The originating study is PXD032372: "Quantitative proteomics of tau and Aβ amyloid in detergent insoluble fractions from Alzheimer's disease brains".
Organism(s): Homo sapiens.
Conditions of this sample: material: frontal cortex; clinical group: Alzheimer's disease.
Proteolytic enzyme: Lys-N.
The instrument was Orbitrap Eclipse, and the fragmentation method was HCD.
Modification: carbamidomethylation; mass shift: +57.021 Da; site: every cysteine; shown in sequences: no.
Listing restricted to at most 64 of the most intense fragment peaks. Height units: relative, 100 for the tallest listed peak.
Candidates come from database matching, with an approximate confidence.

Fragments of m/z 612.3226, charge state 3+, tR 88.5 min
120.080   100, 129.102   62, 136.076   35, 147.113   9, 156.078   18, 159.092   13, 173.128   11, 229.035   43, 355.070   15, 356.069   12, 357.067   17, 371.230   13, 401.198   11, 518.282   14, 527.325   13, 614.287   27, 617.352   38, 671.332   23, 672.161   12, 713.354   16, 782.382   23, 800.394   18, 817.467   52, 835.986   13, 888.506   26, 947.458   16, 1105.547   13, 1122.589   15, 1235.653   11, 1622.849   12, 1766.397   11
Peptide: KQNDQVSFASLVEELK
Reliability: very high
Modified residues: none; Molecular formula: C80H131N21O28; Precursor mass error: -0.7 ppm; Explained intensity: 58%; Cleavages seen: 8 of 15; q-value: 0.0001; Protein's organism: Homo sapiens; Order not fixed by the main ion series: K1-Q5, S10-L11, E13-L15
Matched peaks: 147.113 (y(1)), 518.282 (y(4)), 617.352 (y(5)), 817.467 (y(7)), 888.506 (y(8)), 614.287 (b(5)), 713.354 (b(6)), 800.394 (b(7)), 947.458 (b(8)), 129.102 (y(1)-18), 371.230 (y(3)-18), 120.080 (b(2)-18^2), 782.382 (b(7)-18)